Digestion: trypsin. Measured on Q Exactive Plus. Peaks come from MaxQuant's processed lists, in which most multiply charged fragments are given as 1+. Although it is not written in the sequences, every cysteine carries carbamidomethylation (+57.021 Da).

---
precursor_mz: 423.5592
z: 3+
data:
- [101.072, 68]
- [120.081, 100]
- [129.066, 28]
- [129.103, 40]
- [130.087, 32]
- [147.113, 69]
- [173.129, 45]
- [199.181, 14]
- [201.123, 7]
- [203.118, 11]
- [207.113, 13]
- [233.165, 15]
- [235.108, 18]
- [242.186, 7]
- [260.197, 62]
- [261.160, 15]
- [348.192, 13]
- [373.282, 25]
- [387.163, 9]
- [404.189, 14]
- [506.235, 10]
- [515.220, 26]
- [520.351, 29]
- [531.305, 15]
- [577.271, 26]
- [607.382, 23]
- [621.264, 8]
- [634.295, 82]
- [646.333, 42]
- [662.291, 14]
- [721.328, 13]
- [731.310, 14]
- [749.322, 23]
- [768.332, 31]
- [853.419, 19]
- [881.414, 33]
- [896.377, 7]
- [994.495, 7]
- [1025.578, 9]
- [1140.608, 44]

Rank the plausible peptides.
GADRDFSFIIK (prob. 99%)

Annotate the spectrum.
147.113: y1 | 260.197: y2 | 373.282: y3 | 520.351: y4 | 607.382: y5 | 1025.578: y8 | 1140.608: y9 | 129.066: b2 | 515.220: b5 | 662.291: b6 | 749.322: b7 | 129.103: y1-H2O | 130.087: y1-NH3 | 242.186: y2-H2O | 731.310: b7-H2O | 101.072: a2 | 634.295: a6 | 721.328: a7 | 207.113: int(FS-CO) | 233.165: int(FI-CO) | 235.108: int(FS) | 261.160: int(FI) | 348.192: int(SFI) | 387.163: int(DRD) | 506.235: int(RDFS) | 120.081: immonium F

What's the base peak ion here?
For m/z 120.081, the assignment is immonium F: the immonium ion of phenylalanine.

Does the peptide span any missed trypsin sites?
Missed cleavage count: 1; located after R4.

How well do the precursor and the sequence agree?
By calculation the m/z is 423.5593, which means an error of -0.2 ppm.

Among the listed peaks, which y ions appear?
y1, y2, y3, y4, y5, y8 and y9.